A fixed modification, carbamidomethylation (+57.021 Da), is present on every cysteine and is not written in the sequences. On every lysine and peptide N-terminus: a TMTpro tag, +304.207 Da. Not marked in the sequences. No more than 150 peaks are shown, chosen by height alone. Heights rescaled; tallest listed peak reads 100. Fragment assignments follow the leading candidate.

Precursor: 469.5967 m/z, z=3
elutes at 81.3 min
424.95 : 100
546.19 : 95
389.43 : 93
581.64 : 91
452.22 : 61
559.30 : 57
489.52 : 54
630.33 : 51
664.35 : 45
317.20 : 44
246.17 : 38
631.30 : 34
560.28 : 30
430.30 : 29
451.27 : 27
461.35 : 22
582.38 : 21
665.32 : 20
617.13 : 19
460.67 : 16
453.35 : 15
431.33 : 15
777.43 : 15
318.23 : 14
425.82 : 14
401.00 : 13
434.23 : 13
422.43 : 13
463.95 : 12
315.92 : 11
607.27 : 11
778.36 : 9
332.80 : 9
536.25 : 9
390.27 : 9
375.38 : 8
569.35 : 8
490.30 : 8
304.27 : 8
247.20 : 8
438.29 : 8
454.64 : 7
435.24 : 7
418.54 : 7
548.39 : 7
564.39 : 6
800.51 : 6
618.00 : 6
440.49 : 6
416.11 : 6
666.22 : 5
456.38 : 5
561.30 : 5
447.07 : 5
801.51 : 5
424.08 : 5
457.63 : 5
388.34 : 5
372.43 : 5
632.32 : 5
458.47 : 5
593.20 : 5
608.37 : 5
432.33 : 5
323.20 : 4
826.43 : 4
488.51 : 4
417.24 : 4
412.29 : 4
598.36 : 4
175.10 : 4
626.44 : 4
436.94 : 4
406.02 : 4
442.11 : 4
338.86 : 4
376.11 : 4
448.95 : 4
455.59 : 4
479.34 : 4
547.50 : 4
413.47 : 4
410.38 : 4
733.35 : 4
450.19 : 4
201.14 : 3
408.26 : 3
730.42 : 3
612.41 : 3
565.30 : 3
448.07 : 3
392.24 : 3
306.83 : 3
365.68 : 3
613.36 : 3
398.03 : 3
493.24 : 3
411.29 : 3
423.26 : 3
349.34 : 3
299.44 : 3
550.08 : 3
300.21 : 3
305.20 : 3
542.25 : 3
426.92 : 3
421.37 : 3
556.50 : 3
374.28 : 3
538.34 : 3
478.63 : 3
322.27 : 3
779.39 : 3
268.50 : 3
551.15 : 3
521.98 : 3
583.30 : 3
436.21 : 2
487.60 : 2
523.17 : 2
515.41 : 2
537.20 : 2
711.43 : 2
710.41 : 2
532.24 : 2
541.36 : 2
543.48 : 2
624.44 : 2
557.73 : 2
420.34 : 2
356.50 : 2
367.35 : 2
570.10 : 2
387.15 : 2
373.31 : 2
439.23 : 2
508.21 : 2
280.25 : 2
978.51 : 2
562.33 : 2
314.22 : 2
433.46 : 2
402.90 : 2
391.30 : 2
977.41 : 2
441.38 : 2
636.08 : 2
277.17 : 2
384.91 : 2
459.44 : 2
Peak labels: 175.10 is y1, 246.17 is y2, 317.20 is y3, 430.30 is y4, 559.30 is y5, 630.33 is y6, 315.92 is y6(2+), 800.51 is y8, 401.00 is y8(2+), 536.25 is b2, 607.27 is b3, 304.27 is b3(2+), 664.35 is b4, 332.80 is b4(2+), 777.43 is b5, 389.43 is b5(2+), 424.95 is b6(2+), 489.52 is b7(2+), 546.19 is b8(2+), 581.64 is b9(2+), 617.13 is b10(2+), 537.20 is b2 M+1, 608.37 is b3 M+1, 665.32 is b4 M+1, 778.36 is b5 M+1
Peptide call: CAAGLAELAAR
Reliability: 99%
Mods: only the fixed ones | Molecular formula: C53[13C]7H104N16[15N]2O18S | Monoisotopic mass: 1405.7672 Da | Taxon: Rattus norvegicus | Measured neutral mass: 1405.768 Da | Order not fixed by the main ion series: C1-A2

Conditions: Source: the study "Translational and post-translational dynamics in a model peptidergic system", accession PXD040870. The sample originates from Rattus norvegicus. Experimental condition: strain: Sprague Dawley; material: supraoptic nucleus (neuronal cell bodies); group: treatments mixed within TMT plex: control and 48 h water deprivation; fraction: 12. Proteolysis was carried out with trypsin. Fragment spectra were generated by CID and measured on Orbitrap Fusion Lumos. MS2 resolution: low (0.5 m/z tolerance).